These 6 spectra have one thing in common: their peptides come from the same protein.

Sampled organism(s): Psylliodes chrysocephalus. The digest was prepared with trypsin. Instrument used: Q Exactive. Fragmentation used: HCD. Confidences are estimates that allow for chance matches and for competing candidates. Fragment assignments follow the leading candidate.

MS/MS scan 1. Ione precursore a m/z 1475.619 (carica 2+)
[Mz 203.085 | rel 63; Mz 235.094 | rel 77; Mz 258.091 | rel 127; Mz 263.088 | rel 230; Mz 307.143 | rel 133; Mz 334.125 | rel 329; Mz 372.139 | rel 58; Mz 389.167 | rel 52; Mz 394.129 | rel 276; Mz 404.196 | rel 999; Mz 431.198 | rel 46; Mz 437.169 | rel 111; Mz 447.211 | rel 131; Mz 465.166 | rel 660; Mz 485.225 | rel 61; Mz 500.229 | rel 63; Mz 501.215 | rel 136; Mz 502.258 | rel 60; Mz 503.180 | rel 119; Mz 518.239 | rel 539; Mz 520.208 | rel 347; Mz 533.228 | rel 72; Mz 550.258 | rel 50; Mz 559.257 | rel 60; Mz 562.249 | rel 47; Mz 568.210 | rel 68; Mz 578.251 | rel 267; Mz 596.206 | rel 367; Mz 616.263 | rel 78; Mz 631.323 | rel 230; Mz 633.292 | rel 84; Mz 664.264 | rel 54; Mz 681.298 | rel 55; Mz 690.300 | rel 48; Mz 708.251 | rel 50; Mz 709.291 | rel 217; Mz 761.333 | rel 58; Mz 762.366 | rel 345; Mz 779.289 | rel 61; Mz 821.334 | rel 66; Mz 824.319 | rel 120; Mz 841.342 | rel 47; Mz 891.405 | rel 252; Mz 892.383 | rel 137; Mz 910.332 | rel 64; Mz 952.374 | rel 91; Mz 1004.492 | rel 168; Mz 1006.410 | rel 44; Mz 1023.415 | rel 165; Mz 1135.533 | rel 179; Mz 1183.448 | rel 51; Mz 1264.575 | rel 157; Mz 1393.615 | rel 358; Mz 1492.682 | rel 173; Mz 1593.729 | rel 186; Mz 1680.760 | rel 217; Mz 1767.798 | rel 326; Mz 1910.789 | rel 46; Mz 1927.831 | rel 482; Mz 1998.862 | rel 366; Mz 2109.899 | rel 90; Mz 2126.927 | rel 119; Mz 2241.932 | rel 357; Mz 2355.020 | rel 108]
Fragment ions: 203.09 (int MA), 235.09 (a2), 258.09 (int PC(cam)), 263.09 (b2), 307.14 (y2), 334.13 (int MMA), 394.13 (b3), 404.20 (y3), 431.20 (int AMID), 437.17 (a4), 447.21 (int MAMI), 465.17 (b4), 500.23 (y4-H2O), 501.22 (y4-NH3), 518.24 (y4), 568.21 (a5), 596.21 (b5), 631.32 (y5), 681.30 (a6), 709.29 (b6), 762.37 (y6), 824.32 (b7), 891.41 (y7), 952.37 (b8), 1004.49 (y8), 1023.42 (b9), 1135.53 (y9), 1183.45 (b10), 1264.58 (y10), 1393.62 (y11), 1492.68 (y12), 1593.73 (y13), 1680.76 (y14), 1767.80 (y15), 1910.79 (y16-NH3), 1927.83 (y16), 1998.86 (y17), 2109.90 (y18-NH3), 2126.93 (y18), 2241.93 (y19), 2355.02 (y20)
Candidates:
1. MMMAMIDQAC(cam)SSTVEEMLEMLNPC(cam)K | 0.99

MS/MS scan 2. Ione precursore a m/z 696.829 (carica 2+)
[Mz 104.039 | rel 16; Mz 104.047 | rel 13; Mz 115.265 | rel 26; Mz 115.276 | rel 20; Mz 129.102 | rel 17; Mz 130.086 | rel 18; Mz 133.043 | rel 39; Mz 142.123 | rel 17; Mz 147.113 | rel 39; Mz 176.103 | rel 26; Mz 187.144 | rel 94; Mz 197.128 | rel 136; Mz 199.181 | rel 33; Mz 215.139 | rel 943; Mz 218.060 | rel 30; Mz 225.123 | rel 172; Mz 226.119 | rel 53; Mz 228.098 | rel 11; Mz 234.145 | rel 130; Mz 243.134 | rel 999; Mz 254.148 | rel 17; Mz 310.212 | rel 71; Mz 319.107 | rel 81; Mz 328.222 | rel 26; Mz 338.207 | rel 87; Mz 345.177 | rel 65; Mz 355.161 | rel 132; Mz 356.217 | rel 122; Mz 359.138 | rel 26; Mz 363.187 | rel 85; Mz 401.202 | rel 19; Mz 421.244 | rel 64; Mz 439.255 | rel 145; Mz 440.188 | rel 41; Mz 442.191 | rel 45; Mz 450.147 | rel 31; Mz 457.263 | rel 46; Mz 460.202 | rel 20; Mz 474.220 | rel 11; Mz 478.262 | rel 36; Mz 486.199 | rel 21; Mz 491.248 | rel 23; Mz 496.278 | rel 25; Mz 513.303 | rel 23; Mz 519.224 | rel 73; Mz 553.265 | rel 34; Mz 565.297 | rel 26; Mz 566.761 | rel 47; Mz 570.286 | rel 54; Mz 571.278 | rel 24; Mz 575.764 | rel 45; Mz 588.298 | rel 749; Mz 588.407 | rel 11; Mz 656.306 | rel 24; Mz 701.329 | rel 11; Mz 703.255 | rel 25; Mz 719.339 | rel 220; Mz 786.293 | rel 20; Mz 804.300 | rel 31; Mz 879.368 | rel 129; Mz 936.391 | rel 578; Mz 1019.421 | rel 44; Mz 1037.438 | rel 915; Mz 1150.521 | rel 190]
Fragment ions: 129.10 (y1-H2O), 130.09 (y1-NH3), 133.04 (immonium C(cam)), 147.11 (y1), 215.14 (a2), 218.06 (int GC(cam)), 225.12 (b2-H2O), 226.12 (int PQ), 234.15 (y2), 243.13 (b2), 319.11 (int TGC(cam)), 328.22 (a3), 338.21 (b3-H2O), 345.18 (y3-H2O), 355.16 (int PQE), 356.22 (b3), 363.19 (y3), 439.26 (b4-H2O), 440.19 (y7++), 442.19 (int PQES), 450.15 (int TGC(cam)M), 457.26 (b4), 474.22 (y4-NH3), 486.20 (int MPQE), 491.25 (y4), 496.28 (b5-H2O), 519.22 (y9++), 566.76 (y10-H2O++), 570.29 (y5-H2O), 575.76 (y10++), 588.30 (y5), 656.31 (b6-H2O), 701.33 (y6-H2O), 719.34 (y6), 879.37 (y7), 936.39 (y8), 1019.42 (y9-H2O), 1037.44 (y9), 1150.52 (y10)
Candidates:
1. ELITGC(cam)MPQESK | 0.99

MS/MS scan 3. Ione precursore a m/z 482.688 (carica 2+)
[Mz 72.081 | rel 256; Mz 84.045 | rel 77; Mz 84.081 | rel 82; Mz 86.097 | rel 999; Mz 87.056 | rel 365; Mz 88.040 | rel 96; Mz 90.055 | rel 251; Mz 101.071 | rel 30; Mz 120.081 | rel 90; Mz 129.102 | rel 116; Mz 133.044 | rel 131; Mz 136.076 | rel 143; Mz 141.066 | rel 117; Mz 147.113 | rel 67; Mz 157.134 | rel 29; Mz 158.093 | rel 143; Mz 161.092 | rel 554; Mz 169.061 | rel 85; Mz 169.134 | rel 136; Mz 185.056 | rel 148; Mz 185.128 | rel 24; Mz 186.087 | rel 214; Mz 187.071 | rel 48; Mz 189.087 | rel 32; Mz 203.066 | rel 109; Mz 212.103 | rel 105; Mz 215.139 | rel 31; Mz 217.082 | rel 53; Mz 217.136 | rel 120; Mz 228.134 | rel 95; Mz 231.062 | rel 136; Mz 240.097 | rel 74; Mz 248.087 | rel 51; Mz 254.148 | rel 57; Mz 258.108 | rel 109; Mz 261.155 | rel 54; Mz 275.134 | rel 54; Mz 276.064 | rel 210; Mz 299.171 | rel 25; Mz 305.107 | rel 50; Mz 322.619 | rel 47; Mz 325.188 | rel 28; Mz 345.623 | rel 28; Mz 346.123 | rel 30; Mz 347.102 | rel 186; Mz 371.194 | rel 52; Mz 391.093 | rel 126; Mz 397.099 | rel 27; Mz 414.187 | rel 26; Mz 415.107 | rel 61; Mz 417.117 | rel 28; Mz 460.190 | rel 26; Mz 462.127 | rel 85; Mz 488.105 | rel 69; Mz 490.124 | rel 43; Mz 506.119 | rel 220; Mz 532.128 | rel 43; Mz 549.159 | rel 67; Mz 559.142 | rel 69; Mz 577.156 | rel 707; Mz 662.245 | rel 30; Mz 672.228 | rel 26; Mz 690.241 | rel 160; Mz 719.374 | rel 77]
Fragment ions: 86.10 (immonium L/I), 87.06 (immonium N), 88.04 (a1), 90.06 (y1), 133.04 (immonium C(cam)), 157.13 (int AL-CO), 158.09 (int NA-CO), 161.09 (y2), 185.13 (int AL), 186.09 (int NA), 187.07 (int DA), 203.07 (a2), 228.13 (int LN), 231.06 (b2), 258.11 (y3-NH3), 275.13 (y3), 276.06 (int DC(cam)), 299.17 (int ALN), 347.10 (int C(cam)DA), 371.19 (y4-NH3), 391.09 (b3), 460.19 (int C(cam)DAL), 462.13 (int DC(cam)DA), 488.11 (b4-H2O), 506.12 (b4), 549.16 (a5), 559.14 (b5-H2O), 577.16 (b5), 662.25 (a6), 672.23 (b6-H2O), 690.24 (b6)
Candidates:
1. DDC(cam)DALNAA | 0.99

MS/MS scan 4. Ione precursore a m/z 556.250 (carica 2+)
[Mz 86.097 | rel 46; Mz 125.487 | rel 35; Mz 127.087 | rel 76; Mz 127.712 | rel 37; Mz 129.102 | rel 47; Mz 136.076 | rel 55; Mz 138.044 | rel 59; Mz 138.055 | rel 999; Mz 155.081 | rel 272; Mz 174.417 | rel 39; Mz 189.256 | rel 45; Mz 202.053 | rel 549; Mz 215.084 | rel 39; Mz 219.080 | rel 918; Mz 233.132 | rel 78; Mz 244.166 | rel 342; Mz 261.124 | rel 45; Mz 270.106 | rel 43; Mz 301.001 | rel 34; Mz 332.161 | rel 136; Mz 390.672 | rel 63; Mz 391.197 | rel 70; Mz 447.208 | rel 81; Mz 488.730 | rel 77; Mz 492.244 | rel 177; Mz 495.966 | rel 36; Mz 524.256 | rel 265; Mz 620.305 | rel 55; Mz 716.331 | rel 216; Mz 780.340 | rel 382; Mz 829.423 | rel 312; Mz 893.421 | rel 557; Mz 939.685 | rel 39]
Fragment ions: 86.10 (immonium L/I), 129.10 (y1-H2O), 155.08 (b2-CH4SO), 219.08 (b2), 233.13 (int M(ox)I-CO), 244.17 (y2), 261.12 (int M(ox)I), 332.16 (b3), 390.67 (y6++), 391.20 (y3), 447.21 (y7++), 492.24 (y4), 620.31 (y5), 780.34 (y6), 829.42 (y7-CH4SO), 893.42 (y7)
Candidates:
1. AM(ox)IC(cam)QTM(ox)PK | 0.99

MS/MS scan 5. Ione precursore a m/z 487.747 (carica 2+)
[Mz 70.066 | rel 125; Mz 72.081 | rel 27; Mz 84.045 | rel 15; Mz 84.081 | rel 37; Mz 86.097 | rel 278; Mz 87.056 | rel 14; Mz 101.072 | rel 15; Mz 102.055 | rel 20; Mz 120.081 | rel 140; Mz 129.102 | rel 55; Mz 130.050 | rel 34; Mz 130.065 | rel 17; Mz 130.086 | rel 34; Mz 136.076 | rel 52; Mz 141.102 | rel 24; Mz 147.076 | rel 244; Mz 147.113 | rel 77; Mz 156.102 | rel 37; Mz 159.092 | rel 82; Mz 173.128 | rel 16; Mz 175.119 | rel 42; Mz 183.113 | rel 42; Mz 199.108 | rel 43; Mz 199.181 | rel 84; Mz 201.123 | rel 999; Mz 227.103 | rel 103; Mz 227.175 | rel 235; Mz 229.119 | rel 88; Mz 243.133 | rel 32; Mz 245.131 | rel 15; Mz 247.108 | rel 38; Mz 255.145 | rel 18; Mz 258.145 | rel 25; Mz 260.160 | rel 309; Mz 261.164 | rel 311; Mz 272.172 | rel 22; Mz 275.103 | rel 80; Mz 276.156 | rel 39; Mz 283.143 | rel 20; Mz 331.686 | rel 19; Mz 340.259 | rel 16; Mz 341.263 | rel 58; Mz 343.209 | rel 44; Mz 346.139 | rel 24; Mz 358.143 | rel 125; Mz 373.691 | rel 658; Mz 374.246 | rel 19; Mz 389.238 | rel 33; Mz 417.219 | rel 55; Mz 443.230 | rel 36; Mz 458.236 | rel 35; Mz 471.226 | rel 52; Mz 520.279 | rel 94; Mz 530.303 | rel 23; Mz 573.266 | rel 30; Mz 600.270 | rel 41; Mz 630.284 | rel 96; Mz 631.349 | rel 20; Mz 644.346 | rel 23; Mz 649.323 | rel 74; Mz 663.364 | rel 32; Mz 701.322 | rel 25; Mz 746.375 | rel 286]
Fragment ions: 70.07 (immonium P), 84.05 (immonium E-H2O), 84.08 (immonium K-NH3), 86.10 (immonium L/I), 102.06 (immonium E), 129.10 (y1-H2O), 130.09 (y1-NH3), 147.11 (y1), 199.11 (int PE-CO), 201.12 (a2), 227.10 (int PE), 229.12 (b2), 243.13 (int IE), 245.13 (int MI), 258.15 (y2-H2O), 276.16 (y2), 358.14 (int PEM), 373.69 (y6++), 389.24 (y3), 471.23 (int IPEM), 520.28 (y4), 600.27 (int PEMIE), 649.32 (y5), 746.38 (y6)
Candidates:
1. DIPEMIEK | 0.99

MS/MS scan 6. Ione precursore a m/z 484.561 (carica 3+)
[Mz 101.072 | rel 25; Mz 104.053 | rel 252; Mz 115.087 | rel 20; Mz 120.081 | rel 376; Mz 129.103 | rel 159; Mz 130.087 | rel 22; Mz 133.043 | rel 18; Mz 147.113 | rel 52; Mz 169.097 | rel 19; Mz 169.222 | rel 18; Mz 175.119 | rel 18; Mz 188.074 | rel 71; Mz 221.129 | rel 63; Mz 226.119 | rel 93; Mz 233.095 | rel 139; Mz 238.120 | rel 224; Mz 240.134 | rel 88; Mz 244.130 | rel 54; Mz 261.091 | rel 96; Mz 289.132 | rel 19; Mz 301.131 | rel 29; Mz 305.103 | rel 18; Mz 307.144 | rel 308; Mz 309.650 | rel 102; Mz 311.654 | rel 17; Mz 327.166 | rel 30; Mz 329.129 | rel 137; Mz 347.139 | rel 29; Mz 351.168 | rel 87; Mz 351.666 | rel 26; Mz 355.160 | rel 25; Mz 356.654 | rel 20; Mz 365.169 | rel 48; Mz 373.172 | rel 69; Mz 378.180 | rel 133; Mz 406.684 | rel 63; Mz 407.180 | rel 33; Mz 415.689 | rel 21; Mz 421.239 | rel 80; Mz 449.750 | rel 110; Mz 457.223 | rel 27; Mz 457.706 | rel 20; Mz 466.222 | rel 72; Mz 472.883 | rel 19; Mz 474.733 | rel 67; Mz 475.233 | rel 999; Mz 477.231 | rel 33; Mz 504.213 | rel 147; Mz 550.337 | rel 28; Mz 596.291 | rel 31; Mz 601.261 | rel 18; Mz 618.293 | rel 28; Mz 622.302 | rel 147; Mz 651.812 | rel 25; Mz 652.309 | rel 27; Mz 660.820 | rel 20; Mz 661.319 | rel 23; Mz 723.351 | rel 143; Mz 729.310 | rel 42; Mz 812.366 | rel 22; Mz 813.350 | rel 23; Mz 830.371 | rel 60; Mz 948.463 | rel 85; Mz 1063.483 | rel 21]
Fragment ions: 101.07 (immonium Q), 104.05 (immonium M), 120.08 (immonium F), 129.10 (y1-H2O), 130.09 (y1-NH3), 133.04 (immonium C(cam)), 147.11 (y1), 169.10 (int PA), 226.12 (int PQ), 233.10 (a2), 238.12 (y4++), 244.13 (int KD), 261.09 (b2), 289.13 (y2-H2O), 301.13 (b5++), 307.14 (y2), 311.65 (y5++), 327.17 (int PQT), 329.13 (int PAC(cam)), 355.16 (int EKD-H2O), 356.65 (b6-NH3++), 365.17 (b6++), 373.17 (int EKD), 378.18 (y3), 406.68 (b7-H2O++), 407.18 (b7-NH3++), 415.69 (b7++), 457.22 (y4-H2O), 466.22 (y8-NH3++), 474.73 (y8++), 475.23 (y4), 504.21 (b4), 596.29 (y10++), 601.26 (b5), 622.30 (y5), 651.81 (y11-H2O++), 652.31 (y11-NH3++), 660.82 (y11++), 661.32 (y11++ isotope), 723.35 (y6), 812.37 (b7-H2O), 813.35 (b7-NH3), 830.37 (b7), 948.46 (y8), 1063.48 (y9)
Candidates:
1. MEKDPQTFPAC(cam)K | 0.99

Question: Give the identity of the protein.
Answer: Uncharacterized protein (PSYICH_LOCUS2983, A0A9P0CMK9).

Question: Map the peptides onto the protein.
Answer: ELITGCMPQESK (106-117), DIPEMIEK (118-125), MMMAMIDQACSSTVEEMLEMLNPCK (126-150), MEKDPQTFPACK (151-162), AMICQTMPK (179-187), DDCDALNAA (222-230).

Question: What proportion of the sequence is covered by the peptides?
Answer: 75 of 230 residues; coverage 33%.